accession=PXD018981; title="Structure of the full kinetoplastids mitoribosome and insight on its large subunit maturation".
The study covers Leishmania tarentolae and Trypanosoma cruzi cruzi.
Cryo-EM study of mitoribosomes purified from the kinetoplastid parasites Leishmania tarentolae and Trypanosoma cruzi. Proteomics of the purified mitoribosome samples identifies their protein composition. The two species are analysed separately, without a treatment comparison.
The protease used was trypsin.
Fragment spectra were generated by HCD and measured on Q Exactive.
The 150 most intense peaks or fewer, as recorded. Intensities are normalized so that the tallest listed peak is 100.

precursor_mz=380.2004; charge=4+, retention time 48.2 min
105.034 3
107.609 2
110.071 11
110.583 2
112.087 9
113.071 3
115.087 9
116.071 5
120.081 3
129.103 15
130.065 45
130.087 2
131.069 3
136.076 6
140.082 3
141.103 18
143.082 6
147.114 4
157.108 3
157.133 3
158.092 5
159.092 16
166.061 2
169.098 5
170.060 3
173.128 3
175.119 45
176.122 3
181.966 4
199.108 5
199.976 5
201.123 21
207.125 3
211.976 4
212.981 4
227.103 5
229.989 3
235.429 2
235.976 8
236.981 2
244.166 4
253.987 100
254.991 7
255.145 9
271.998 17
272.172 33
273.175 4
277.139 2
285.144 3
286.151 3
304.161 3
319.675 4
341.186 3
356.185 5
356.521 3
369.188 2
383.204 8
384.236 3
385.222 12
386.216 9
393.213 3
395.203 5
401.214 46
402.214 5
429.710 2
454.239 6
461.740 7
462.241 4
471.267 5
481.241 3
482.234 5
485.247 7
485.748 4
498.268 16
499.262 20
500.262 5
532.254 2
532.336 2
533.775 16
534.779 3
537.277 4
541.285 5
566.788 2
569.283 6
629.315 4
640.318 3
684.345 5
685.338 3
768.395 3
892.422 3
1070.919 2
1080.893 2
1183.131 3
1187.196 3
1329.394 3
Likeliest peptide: DLRNPHRGWNPR (firm)
Precursor error: -2.3 ppm; Cleavages seen: 8 of 11; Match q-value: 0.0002; Source protein: Uncharacterized protein (LtaPh_2205300, A0A640KGD8); Measured neutral mass: 1516.772 Da; Residues the ladder does not order: D1-R3, G8-W9
Ions assigned:
110.071: Imm-H
112.087: Imm-R-NH3
157.108: y(1)-H2O
158.092: y(1)-NH3
159.092: Imm-W
175.119: y(1)
176.122: y(1) isotope
201.123: a(2)
255.145: y(2)-NH3
272.172: y(2)
273.175: y(2) isotope
369.188: y(3)-NH3
384.236: internal-LRN
385.222: b(3)
386.216: y(3)
393.213: y(6)^2+
461.740: y(7)^2+
462.241: y(7)^2+ isotope
471.267: a(4)
482.234: b(4)-NH3
499.262: b(4)
500.262: b(4) isotope
566.788: b(9)^2+
629.315: y(5)
768.395: y(6)-NH3
Probably co-isolated: APERWPPER (3+), giving b(2) 169.098, y(2) 304.161, y(3) 401.214, b(4) 454.239, y(4) 498.268, b(5) 640.318, y(5) 684.345